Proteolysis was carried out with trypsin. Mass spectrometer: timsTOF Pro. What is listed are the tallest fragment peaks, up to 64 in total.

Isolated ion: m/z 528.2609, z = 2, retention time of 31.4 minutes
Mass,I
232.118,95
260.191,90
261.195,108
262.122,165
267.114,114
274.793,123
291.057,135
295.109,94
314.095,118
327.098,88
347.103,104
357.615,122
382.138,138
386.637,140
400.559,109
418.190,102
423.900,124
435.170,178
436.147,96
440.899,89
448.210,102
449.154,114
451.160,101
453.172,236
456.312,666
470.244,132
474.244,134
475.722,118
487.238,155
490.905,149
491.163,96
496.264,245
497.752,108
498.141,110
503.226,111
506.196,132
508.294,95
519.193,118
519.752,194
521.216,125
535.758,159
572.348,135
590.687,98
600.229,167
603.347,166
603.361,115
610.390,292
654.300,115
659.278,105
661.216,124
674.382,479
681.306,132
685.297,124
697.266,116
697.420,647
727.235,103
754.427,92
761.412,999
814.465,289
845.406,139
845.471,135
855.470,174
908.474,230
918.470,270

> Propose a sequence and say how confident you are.
M[+15.9949]FSAM[+15.9949]PVIK (0.99)

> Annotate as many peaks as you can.
761.412 -> y7; 456.312 -> y4; 697.420 -> y7-CH4SO; 674.382 -> y6; 496.264 -> precursor-CH4SO^2; 453.172 -> b4; 908.474 -> y8; 519.752 -> precursor-NH3^2; 603.347 -> y5; 382.138 -> b3; 697.266 -> b6; 267.114 -> a2; 295.109 -> b2; 260.191 -> y2

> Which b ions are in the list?
b2, b3, b4 and b6.

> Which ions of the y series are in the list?
y2, y4, y5, y6, y7 and y8.